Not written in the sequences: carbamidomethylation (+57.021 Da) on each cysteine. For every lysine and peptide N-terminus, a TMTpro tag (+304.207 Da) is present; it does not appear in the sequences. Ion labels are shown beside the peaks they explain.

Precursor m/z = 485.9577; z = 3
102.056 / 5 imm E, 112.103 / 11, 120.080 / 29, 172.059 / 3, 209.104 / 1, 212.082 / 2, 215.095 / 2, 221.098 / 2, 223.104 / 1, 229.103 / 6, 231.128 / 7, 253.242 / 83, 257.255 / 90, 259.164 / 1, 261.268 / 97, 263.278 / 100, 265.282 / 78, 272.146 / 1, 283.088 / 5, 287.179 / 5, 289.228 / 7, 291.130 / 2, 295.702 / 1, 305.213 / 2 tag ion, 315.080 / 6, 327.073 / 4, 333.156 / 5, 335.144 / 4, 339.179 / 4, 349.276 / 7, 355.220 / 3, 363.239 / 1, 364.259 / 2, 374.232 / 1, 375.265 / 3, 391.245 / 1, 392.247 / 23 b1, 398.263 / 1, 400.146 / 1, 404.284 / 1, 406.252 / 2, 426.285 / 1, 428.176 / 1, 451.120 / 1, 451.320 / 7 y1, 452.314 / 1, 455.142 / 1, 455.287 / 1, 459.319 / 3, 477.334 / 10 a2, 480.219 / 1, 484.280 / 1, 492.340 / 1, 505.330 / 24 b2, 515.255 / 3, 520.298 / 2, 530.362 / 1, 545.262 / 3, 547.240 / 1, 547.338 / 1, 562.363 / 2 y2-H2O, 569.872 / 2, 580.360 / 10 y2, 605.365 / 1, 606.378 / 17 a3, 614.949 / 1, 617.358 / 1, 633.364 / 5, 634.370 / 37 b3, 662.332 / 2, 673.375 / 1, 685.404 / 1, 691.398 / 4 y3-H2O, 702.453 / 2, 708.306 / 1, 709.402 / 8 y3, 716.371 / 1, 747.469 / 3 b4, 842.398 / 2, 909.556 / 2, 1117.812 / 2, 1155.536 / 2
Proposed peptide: SLEIEEK (98%)
Mods: only the fixed ones
Formula: C52[13C]14H112N10[15N]4O21
Calculated monoisotopic mass: 1454.8478 Da
Error: +2.4 ppm
Measured neutral mass: 1454.851 Da

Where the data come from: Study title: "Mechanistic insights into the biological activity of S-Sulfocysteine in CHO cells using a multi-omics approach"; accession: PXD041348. Sample organism: Cricetulus griseus. Recorded for this sample: run type: fraction series; strain: CHO-K1 GS; material: cells; extract: tryptic peptides, high pH reversed-phase fraction; fraction: fraction 1. The protein sample was treated with trypsin for digestion. Measurements were performed with timsTOF Pro as the instrument.